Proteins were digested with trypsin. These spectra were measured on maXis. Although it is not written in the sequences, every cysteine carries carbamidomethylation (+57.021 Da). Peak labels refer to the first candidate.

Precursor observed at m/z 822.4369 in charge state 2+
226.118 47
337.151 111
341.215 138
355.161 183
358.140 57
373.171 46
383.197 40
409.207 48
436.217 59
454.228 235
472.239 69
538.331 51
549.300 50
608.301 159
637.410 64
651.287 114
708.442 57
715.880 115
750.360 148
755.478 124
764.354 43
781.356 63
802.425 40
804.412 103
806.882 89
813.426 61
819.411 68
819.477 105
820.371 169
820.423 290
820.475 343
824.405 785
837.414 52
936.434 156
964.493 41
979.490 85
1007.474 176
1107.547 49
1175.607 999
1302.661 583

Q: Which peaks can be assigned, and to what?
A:
y6 651.287
y7 +V 750.360
y8 +W 936.434
y9 +A 1007.474
y12 +PVV 1302.661
y13++ +K 715.880
b5 538.331
b6 +V 637.410
b7 +A 708.442
precursor-H2O++ 813.426

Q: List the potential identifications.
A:
1. VNKPVVAWVSGTCAR	99%

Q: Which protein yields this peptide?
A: ATP-citrate synthase beta chain protein 2 (ACLB-2, Q9FGX1), residues 249 to 263; number of other genes with the same peptide: 1.

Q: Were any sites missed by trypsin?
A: None were missed.

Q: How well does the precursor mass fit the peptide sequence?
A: The error is -1.3 ppm, given a calculated m/z of 822.4379.

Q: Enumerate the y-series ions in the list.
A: y6, y7, y8, y9, y12 and y13.